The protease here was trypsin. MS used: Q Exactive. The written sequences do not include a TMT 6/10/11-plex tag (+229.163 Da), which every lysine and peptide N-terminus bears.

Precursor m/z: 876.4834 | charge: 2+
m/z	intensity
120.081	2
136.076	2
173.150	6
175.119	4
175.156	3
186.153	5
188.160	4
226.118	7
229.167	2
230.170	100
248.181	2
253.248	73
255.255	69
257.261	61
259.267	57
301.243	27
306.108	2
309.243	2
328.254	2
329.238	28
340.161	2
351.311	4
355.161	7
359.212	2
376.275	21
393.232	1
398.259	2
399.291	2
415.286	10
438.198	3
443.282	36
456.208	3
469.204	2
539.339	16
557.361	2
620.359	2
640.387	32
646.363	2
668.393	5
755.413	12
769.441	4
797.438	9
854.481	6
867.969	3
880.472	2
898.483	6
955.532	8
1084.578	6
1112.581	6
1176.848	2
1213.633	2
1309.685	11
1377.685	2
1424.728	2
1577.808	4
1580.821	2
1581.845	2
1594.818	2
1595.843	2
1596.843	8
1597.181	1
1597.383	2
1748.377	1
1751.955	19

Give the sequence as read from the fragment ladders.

Precursor m/z 876.4834 at 2+ works out to 1750.952 Da neutral mass.

y ions, from the C-terminus, starting at water plus a proton (19.018):
y1 376.275: +357.257 = K(+229.16)
y2 539.339: +163.064 = Y
y3 640.387: +101.048 = T
y4 755.413: +115.026 = D
y5 854.481: +99.068 = V
y6 955.532: +101.051 = T
y7 1084.578: +129.046 = E
y9 1309.685: +225.107 = tentatively P + Q, order unknown
From the end of the y ladder to the whole peptide (MH+): 442.27 = tentatively G + R, or N + V, after taking off the terminal +229.16, order unknown

b ions read from the N-terminal end; the starting point is a proton (1.007):
b1 329.238: +328.231 = V with the terminal +229.16
b2 443.282: +114.044 = N
b4 668.393: +225.111 = tentatively P + Q, order unknown
b5 797.438: +129.045 = E
b6 898.483: +101.045 = T
b8 1112.581: +214.098 = tentatively D + V, order unknown
b9 1213.633: +101.052 = T
From the final b ion to the whole peptide (MH+ minus water): 520.32 = tentatively K(+229.16) + Y, order unknown

Reading, N- to C-terminus: VN[225.111 Da]ETVDTYK (unresolved stretches are given as masses).

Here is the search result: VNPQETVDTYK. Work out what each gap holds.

225.111 = PQ (calculated 225.111)
The peptide's calculated mass is 1750.951 Da.

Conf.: firm
Peaks accounted for: [(136.076, "imm Y"), (230.170, "intact tag"), (301.243, "a1"), (329.238, "b1"), (340.161, "int. NPQ"), (355.161, "int. PQE"), (376.275, "y1"), (415.286, "a2"), (443.282, "b2"), (456.208, "int. PQET"), (469.204, "int. NPQE"), (539.339, "y2"), (640.387, "y3"), (668.393, "b4"), (755.413, "y4"), (769.441, "a5"), (797.438, "b5"), (854.481, "y5"), (867.969, "p-NH3++"), (880.472, "b6-H2O"), (898.483, "b6"), (955.532, "y6"), (1084.578, "y7"), (1112.581, "b8"), (1213.633, "b9"), (1309.685, "y9"), (1751.955, "p")]